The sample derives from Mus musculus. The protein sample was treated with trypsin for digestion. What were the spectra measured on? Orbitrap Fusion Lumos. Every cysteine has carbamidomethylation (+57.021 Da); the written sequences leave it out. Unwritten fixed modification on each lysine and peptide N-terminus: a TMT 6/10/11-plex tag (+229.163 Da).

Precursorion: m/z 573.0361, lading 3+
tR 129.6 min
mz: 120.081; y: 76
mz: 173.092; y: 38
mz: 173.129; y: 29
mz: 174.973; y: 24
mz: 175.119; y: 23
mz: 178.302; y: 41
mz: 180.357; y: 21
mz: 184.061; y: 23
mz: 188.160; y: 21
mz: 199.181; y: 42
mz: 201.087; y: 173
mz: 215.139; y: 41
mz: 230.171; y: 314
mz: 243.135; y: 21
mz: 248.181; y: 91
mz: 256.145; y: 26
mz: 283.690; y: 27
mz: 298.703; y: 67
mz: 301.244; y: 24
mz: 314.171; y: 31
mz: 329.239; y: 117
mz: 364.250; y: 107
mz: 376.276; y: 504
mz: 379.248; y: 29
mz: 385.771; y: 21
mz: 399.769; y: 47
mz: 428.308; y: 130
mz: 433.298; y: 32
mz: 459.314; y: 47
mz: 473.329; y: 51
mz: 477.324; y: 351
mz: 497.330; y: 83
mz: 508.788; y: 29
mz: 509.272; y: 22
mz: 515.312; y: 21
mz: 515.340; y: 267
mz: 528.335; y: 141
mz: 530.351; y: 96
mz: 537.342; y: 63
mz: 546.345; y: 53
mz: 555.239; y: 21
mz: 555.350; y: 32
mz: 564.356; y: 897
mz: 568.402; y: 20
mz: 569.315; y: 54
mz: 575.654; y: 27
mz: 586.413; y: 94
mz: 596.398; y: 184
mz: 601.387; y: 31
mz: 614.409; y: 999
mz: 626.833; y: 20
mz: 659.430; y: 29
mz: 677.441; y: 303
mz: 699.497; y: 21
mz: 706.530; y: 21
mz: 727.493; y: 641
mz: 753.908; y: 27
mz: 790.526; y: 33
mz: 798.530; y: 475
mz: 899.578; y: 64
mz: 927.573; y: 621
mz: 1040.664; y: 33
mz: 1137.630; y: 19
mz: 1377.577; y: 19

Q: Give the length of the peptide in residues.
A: 12 residues.

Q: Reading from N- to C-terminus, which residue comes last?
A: K, that is, lysine.

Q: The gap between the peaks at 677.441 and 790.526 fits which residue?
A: Gap: 113.085 | Match: leucine or isoleucine (L/I) | Residue mass: 113.084

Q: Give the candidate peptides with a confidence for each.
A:
1) VVSVIAELLSTK (prob. 99%)

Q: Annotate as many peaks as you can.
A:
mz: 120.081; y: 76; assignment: none
mz: 173.092; y: 38; assignment: int. AE-CO
mz: 173.129; y: 29; assignment: none
mz: 174.973; y: 24; assignment: none
mz: 175.119; y: 23; assignment: none
mz: 178.302; y: 41; assignment: none
mz: 180.357; y: 21; assignment: none
mz: 184.061; y: 23; assignment: none
mz: 188.160; y: 21; assignment: none
mz: 199.181; y: 42; assignment: none
mz: 201.087; y: 173; assignment: int. AE
mz: 215.139; y: 41; assignment: int. EL-CO
mz: 230.171; y: 314; assignment: cleaved tag
mz: 243.135; y: 21; assignment: int. EL
mz: 248.181; y: 91; assignment: none
mz: 256.145; y: 26; assignment: none
mz: 283.690; y: 27; assignment: none
mz: 298.703; y: 67; assignment: none
mz: 301.244; y: 24; assignment: a1
mz: 314.171; y: 31; assignment: int. IAE
mz: 329.239; y: 117; assignment: b1
mz: 364.250; y: 107; assignment: none
mz: 376.276; y: 504; assignment: y1
mz: 379.248; y: 29; assignment: none
mz: 385.771; y: 21; assignment: none
mz: 399.769; y: 47; assignment: none
mz: 428.308; y: 130; assignment: b2
mz: 433.298; y: 32; assignment: none
mz: 459.314; y: 47; assignment: y2-H2O
mz: 473.329; y: 51; assignment: none
mz: 477.324; y: 351; assignment: y2
mz: 497.330; y: 83; assignment: b3-H2O
mz: 508.788; y: 29; assignment: none
mz: 509.272; y: 22; assignment: none
mz: 515.312; y: 21; assignment: none
mz: 515.340; y: 267; assignment: b3
mz: 528.335; y: 141; assignment: none
mz: 530.351; y: 96; assignment: none
mz: 537.342; y: 63; assignment: none
mz: 546.345; y: 53; assignment: y3-H2O
mz: 555.239; y: 21; assignment: none
mz: 555.350; y: 32; assignment: none
mz: 564.356; y: 897; assignment: y3
mz: 568.402; y: 20; assignment: none
mz: 569.315; y: 54; assignment: none
mz: 575.654; y: 27; assignment: none
mz: 586.413; y: 94; assignment: a4
mz: 596.398; y: 184; assignment: b4-H2O
mz: 601.387; y: 31; assignment: none
mz: 614.409; y: 999; assignment: b4
mz: 626.833; y: 20; assignment: none
mz: 659.430; y: 29; assignment: y4-H2O
mz: 677.441; y: 303; assignment: y4
mz: 699.497; y: 21; assignment: a5
mz: 706.530; y: 21; assignment: none
mz: 727.493; y: 641; assignment: b5
mz: 753.908; y: 27; assignment: none
mz: 790.526; y: 33; assignment: y5
mz: 798.530; y: 475; assignment: b6
mz: 899.578; y: 64; assignment: a7
mz: 927.573; y: 621; assignment: b7
mz: 1040.664; y: 33; assignment: b8
mz: 1137.630; y: 19; assignment: none
mz: 1377.577; y: 19; assignment: none

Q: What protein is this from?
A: Unconventional myosin-Id (Myo1d, Q5SYD0), residues 296 to 307.

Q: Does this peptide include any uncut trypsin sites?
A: It has none.

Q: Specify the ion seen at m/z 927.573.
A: That peak, m/z 927.573, is b7: the first 7 residues (VVSVIAE), charge 1+.

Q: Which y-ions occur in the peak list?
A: y1, y2, y3, y4 and y5.